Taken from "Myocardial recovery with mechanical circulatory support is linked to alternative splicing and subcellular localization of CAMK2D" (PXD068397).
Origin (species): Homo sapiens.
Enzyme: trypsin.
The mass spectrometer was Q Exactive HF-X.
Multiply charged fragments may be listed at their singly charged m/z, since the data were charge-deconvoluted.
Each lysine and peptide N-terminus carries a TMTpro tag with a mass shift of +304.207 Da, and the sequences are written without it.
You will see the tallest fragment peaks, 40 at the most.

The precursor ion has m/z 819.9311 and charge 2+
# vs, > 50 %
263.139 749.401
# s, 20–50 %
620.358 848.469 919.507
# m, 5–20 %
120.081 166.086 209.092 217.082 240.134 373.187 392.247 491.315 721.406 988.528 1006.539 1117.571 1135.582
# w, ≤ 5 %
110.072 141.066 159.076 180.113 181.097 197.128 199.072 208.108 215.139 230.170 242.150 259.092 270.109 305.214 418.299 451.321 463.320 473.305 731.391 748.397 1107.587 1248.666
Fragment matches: 166.086: y(1) +F | 263.139: y(2) +P | 392.247: b(1) +S | 491.315: b(2) +V | 620.358: b(3) +E | 749.401: b(4) +E | 848.469: b(5) +V | 919.507: b(6) +A | 1006.539: b(7) +S | 1135.582: b(8) +E | 1248.666: b(9) +I | 373.187: y(3)-H2O | 473.305: b(2)-H2O | 731.391: b(4)-H2O | 988.528: b(7)-H2O | 1117.571: b(8)-H2O | 463.320: a(2) | 721.406: a(4) | 1107.587: a(8) | 141.066: int(AS-H2O) | 159.076: int(AS) | 199.072: int(SE-H2O) | 217.082: int(SE) | 242.150: int(IQ) | 259.092: int(EE) | 120.081: immonium F | 305.214: tag ion
Suggested sequence: SVEEVASEIQPF
Estimated confidence: 99%
Mods: only the fixed ones | Elemental formula: C67[13C]7H116N14[15N]2O25 | Monoisotopic mass: 1637.8473 Da | Mass error: +0.2 ppm | Bond coverage: 11 of 11 | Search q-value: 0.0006 | Protein's organism: Homo sapiens | Stretches of unproven order: none